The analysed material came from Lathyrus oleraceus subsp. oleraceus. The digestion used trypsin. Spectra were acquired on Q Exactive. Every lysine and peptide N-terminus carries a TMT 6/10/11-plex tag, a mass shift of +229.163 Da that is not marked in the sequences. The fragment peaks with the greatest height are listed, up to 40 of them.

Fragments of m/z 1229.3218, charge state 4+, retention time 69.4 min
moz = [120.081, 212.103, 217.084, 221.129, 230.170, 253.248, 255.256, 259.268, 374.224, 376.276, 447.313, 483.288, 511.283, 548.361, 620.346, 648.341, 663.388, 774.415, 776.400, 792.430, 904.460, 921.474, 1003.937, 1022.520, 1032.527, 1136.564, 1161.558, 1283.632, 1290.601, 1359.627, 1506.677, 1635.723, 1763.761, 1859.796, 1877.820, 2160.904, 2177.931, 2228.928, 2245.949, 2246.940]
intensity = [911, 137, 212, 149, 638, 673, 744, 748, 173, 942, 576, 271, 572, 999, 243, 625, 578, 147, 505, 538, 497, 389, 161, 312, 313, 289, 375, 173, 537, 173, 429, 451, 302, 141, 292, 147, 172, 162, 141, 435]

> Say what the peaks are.
* 548.361 = y3
* 376.276 = y1
* 120.081 = F immonium
* 230.170 = intact tag
* 648.341 = b4
* 663.388 = y4
* 447.313 = y2
* 511.283 = b3
* 792.430 = y5
* 1290.601 = b9
* 776.400 = b5
* 904.460 = b6
* 1635.723 = b12
* 2246.940 = b18-H2O
* 1506.677 = b11
* 921.474 = y6
* 1161.558 = b8
* 1032.527 = b7
* 1022.520 = y7
* 1877.820 = b14
* 1136.564 = y8
* 483.288 = a3
* 620.346 = a4
* 1359.627 = b10-H2O
* 374.224 = b2
* 1283.632 = y9
* 2177.931 = b17
* 1003.937 = b15 2+
* 774.415 = y5-H2O
* 2160.904 = b17-NH3
* 1859.796 = b14-H2O

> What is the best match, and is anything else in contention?
* SGHHQQQEESEEQNEGNSVLSGFSSEFLAQTFNTEEDTAK: secure